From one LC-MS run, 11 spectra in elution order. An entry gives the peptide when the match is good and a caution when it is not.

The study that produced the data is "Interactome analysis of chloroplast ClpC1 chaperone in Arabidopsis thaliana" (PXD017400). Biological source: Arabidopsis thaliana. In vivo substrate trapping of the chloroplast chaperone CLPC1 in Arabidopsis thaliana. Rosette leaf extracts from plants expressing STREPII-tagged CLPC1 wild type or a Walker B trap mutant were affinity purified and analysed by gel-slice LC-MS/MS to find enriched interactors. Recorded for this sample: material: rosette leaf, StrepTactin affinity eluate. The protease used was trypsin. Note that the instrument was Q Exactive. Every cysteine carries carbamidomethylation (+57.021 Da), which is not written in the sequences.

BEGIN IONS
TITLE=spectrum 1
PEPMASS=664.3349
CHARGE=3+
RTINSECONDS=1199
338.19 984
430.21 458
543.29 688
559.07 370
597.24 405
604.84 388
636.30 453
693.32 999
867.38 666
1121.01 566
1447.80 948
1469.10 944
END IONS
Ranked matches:
1) RTGDLPVQKEGEEVDYR (prob. 0.90)
Error: +3.7 ppm
Bond coverage: 4 of 16
Peak annotations:
* 338.19 = y_2
* 430.21 = b_4
* 543.29 = b_5
* 867.38 = y_7

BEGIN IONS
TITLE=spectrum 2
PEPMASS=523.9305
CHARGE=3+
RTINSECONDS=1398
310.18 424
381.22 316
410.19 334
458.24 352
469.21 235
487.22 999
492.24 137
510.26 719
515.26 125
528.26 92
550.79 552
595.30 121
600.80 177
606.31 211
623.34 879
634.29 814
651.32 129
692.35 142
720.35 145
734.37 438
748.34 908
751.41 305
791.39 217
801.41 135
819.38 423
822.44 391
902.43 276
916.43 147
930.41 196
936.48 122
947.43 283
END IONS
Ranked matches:
1) NRDTFNAQIEAYK (prob. 0.99)
Error: +7.2 ppm
Bond coverage: 7 of 12
Peak annotations:
* 381.22 = y_3
* 410.19 = b_7^2
* 469.21 = b_4-H2O
* 487.22 = b_4
* 492.24 = y_4-H2O
* 510.26 = y_4
* 606.31 = y_5-NH3
* 623.34 = y_5
* 634.29 = b_5
* 720.35 = a_6
* 734.37 = y_6-NH3
* 748.34 = b_6
* 751.41 = y_6
* 791.39 = a_7
* 819.38 = b_7
* 822.44 = y_7
* 930.41 = b_8-NH3
* 936.48 = y_8
* 947.43 = b_8

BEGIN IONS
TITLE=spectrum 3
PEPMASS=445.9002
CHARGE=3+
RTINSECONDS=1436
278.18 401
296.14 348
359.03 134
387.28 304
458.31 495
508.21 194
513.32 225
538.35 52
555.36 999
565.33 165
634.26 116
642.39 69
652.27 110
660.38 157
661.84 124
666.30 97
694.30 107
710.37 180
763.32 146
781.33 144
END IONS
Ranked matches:
1) SAHPDWSPAVIR (prob. 0.99)
Error: +4.2 ppm
Bond coverage: 5 of 11
Peak annotations:
* 278.18 = y_5^2
* 296.14 = b_3
* 458.31 = y_4
* 508.21 = b_5
* 555.36 = y_5
* 642.39 = y_6
* 666.30 = a_6
* 694.30 = b_6
* 763.32 = b_7-H2O
* 781.33 = b_7

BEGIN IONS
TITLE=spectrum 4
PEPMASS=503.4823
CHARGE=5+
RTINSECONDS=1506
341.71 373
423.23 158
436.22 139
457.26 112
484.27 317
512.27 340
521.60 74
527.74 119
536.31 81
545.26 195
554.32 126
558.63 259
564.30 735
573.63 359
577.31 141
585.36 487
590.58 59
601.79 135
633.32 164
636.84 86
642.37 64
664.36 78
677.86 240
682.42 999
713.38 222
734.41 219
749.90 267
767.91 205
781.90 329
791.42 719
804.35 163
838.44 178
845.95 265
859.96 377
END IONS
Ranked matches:
1) GVGPHKDHIYLHLNHLPPEVLK (prob. 0.60)
Peak annotations:
* 341.71 = y_6^2
* 423.23 = internal PPEV
* 536.31 = internal PPEVL
* 573.63 = b_15^3
* 585.36 = y_5
* 677.86 = b_12^2
* 682.42 = y_6
* 791.42 = b_14^2
* 859.96 = b_15^2

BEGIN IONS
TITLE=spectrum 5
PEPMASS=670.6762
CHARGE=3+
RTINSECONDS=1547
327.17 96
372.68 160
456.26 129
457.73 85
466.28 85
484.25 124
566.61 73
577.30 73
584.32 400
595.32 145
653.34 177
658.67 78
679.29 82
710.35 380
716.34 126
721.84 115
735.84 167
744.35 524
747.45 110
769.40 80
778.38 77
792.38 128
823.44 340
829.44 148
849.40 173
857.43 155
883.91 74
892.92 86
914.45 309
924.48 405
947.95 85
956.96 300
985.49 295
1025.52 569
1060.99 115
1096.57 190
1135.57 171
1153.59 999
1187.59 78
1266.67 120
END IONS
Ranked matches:
1) TLHMGIIQMAGGFPYM[Oxidation]VK (prob. 0.60)
Peak annotations:
* 327.17 = b_6^2
* 457.73 = y_8^2
* 577.30 = b_11^2
* 653.34 = b_6
* 857.43 = y_7
* 914.45 = y_8
* 985.49 = y_9
* 1025.52 = b_9
* 1096.57 = b_10
* 1135.57 = b_11-H2O
* 1153.59 = b_11

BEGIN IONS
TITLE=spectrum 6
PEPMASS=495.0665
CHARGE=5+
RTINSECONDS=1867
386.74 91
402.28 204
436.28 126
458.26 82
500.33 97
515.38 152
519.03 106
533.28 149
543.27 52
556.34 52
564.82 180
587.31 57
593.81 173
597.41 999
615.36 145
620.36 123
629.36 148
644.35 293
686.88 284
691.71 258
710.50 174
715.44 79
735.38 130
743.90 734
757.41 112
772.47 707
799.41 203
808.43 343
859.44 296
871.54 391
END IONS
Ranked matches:
1) VDAIKDTLENDEEKVGAEIVKR (prob. 0.90)
Error: +1.9 ppm
Bond coverage: 10 of 21
Peak annotations:
* 386.74 = y_7^2
* 402.28 = y_3
* 436.28 = y_8^2
* 458.26 = y_12^3
* 500.33 = y_9^2
* 556.34 = y_10-NH3^2
* 620.36 = y_11-H2O^2
* 629.36 = y_11^2
* 686.88 = y_12^2
* 691.71 = y_18^3
* 715.44 = y_6
* 735.38 = y_13-NH3^2
* 743.90 = y_13^2
* 772.47 = y_7
* 799.41 = y_14-H2O^2
* 808.43 = y_14^2
* 871.54 = y_8

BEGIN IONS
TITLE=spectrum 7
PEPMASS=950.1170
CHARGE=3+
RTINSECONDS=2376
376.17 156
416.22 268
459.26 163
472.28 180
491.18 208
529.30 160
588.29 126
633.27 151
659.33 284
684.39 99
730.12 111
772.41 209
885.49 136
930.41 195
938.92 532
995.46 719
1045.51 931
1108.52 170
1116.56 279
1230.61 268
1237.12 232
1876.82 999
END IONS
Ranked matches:
1) M[Oxidation]DLDGLVVIGGDDSNTNACLLAEHFR (prob. 0.90)
Error: +4.4 ppm
Bond coverage: 10 of 25
Peak annotations:
* 491.18 = b_4
* 588.29 = y_4
* 659.33 = y_5
* 772.41 = y_6
* 885.49 = y_7
* 930.41 = y_17-NH3^2
* 938.92 = y_17^2
* 995.46 = y_18^2
* 1045.51 = y_8
* 1116.56 = y_9
* 1230.61 = y_10
* 1876.82 = y_17

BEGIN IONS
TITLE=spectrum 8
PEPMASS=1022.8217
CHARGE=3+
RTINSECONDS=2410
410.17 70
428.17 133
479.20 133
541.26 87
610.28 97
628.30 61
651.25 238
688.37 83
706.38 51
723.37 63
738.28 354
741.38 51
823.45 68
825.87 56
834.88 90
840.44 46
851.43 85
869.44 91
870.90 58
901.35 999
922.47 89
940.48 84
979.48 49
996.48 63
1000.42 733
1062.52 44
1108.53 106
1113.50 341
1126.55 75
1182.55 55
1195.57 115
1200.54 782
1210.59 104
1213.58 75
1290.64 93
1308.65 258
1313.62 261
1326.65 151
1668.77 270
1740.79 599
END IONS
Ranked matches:
1) VFTGTSLYAGESLPDSQLSLVYSGDCGSR (prob. 0.99)
Error: +4.7 ppm
Bond coverage: 14 of 28
Peak annotations:
* 479.20 = y_4
* 541.26 = internal PDSQL
* 651.25 = y_6
* 688.37 = b_7-H2O
* 706.38 = b_7
* 738.28 = y_7
* 851.43 = b_8-H2O
* 869.44 = b_8
* 870.90 = y_16^2
* 901.35 = y_8
* 922.47 = b_9-H2O
* 940.48 = b_9
* 979.48 = b_10-H2O
* 1000.42 = y_9
* 1108.53 = b_11-H2O
* 1113.50 = y_10
* 1126.55 = b_11
* 1195.57 = b_12-H2O
* 1200.54 = y_11
* 1213.58 = b_12
* 1308.65 = b_13-H2O
* 1313.62 = y_12
* 1326.65 = b_13
* 1740.79 = y_16

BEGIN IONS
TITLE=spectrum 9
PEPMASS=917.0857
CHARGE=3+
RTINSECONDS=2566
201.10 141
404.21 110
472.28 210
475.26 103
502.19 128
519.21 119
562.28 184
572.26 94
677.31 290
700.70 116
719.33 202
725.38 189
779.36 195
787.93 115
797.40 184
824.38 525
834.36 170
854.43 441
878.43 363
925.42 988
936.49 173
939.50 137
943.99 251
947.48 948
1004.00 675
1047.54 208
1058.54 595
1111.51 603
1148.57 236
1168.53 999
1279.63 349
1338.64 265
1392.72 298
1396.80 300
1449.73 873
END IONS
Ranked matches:
1) DTVQQFDPYSETGLGWTFDSAEAGK (prob. 0.90)
Error: +5.9 ppm
Bond coverage: 11 of 24
Peak annotations:
* 404.21 = y_4
* 562.28 = y_6
* 572.26 = b_5
* 677.31 = y_7
* 719.33 = b_6
* 824.38 = y_8
* 834.36 = b_7
* 925.42 = y_9
* 1111.51 = y_10
* 1168.53 = y_11
* 1338.64 = y_13

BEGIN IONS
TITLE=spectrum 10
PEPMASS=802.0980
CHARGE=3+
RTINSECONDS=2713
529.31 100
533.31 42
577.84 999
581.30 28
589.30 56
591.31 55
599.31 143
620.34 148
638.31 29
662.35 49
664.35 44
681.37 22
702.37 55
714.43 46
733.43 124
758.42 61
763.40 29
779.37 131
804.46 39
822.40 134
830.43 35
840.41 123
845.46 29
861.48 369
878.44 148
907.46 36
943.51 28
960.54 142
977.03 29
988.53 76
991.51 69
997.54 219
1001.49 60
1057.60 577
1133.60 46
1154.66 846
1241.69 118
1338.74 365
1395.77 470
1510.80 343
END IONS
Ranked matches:
1) [Gln->pyro-Glu]-QVSLPTATLDGPSPPVGALSSALSR (prob. 0.99)
Error: +3.2 ppm
Bond coverage: 13 of 24
Peak annotations:
* 529.31 = y_11^2
* 533.31 = y_5
* 577.84 = y_12^2
* 591.31 = b_6-H2O
* 599.31 = internal PTATLD
* 620.34 = y_6
* 662.35 = b_7-H2O
* 733.43 = y_7
* 763.40 = b_8-H2O
* 804.46 = y_8
* 861.48 = y_9
* 960.54 = y_10
* 988.53 = y_21-H2O^2
* 991.51 = b_10-H2O
* 997.54 = y_21^2
* 1057.60 = y_11
* 1154.66 = y_12
* 1241.69 = y_13
* 1338.74 = y_14
* 1395.77 = y_15
* 1510.80 = y_16

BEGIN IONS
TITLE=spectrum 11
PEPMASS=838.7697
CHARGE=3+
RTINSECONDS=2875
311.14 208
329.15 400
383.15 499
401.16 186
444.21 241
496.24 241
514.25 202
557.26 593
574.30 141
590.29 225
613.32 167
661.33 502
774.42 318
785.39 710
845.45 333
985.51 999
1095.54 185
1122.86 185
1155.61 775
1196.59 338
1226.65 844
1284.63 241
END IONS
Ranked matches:
1) [Acetyl]-ASQLDLIGGDYIAGISINPPTNSR (prob. 0.90)
Error: +4.4 ppm
Bond coverage: 7 of 23
Peak annotations:
* 311.14 = b_3-H2O
* 329.15 = b_3
* 444.21 = internal SQLD
* 557.26 = b_5
* 574.30 = y_5
* 785.39 = y_7
* 985.51 = y_9
* 1155.61 = y_11
* 1226.65 = y_12